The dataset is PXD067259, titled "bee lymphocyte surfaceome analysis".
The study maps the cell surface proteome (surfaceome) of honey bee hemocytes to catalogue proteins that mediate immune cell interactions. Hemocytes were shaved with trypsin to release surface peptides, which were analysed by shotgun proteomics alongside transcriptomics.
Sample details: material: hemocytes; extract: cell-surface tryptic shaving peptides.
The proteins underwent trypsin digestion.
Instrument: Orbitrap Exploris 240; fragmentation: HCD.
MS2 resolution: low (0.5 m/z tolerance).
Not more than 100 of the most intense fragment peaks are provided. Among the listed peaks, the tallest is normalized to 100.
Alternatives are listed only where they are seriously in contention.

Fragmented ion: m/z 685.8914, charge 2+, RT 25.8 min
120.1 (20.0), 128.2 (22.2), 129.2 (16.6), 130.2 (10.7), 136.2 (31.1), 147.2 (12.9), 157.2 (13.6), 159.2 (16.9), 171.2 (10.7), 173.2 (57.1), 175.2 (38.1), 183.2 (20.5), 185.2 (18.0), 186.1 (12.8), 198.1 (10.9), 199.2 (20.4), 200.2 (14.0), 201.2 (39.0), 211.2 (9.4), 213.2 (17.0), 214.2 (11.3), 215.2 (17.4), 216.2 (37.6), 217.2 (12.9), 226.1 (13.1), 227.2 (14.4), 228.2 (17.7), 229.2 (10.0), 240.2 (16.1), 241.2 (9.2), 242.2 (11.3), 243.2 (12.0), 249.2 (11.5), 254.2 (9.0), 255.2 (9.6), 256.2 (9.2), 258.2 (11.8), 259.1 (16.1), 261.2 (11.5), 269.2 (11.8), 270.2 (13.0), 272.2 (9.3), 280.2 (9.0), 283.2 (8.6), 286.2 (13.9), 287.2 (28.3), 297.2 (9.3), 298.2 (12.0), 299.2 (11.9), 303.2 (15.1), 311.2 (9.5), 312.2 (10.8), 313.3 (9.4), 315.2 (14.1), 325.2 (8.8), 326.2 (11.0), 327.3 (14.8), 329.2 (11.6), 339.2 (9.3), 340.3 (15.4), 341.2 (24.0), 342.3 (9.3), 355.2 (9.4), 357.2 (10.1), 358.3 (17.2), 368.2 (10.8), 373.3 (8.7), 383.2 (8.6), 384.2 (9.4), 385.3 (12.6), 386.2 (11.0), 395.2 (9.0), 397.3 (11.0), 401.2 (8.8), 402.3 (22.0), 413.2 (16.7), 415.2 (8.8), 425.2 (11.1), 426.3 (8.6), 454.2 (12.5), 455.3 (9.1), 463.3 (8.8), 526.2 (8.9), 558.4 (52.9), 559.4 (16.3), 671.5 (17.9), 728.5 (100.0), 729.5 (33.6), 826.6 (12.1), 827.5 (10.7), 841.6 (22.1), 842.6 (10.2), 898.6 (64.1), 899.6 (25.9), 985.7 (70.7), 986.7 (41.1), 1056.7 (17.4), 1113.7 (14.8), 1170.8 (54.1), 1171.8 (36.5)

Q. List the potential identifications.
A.
#1 VTGGASGLGLGVVQR - 99%

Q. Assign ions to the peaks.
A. y1-H2O = 157.2, a2 = 173.2, y1 = 175.2, b2-H2O = 183.2, b2 = 201.2, b3-H2O = 240.2, b3 = 258.2, y2-NH3 = 286.2, a4 = 287.2, b4-H2O = 297.2, y2 = 303.2, b4 = 315.2, a5 = 358.3, b5-H2O = 368.2, y3-NH3 = 385.3, y3 = 402.3, y5 = 558.4, y5 isotope = 559.4, y6 = 671.5, y7 = 728.5, y7 isotope = 729.5, y8 = 841.6, y8 isotope = 842.6, y9 = 898.6, y9 isotope = 899.6, y10 = 985.7, y10 isotope = 986.7, y11 = 1056.7, y12 = 1113.7, y13 = 1170.8, y13 isotope = 1171.8

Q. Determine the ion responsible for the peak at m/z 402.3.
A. mz=402.3; ion=y3; description=the last 3 residues (VQR), charge 1+

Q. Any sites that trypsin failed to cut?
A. None present.

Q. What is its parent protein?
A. 3-hydroxyacyl-CoA dehydrogenase type-2 (725274, A0A7M7G1R7), residues 8 to 22.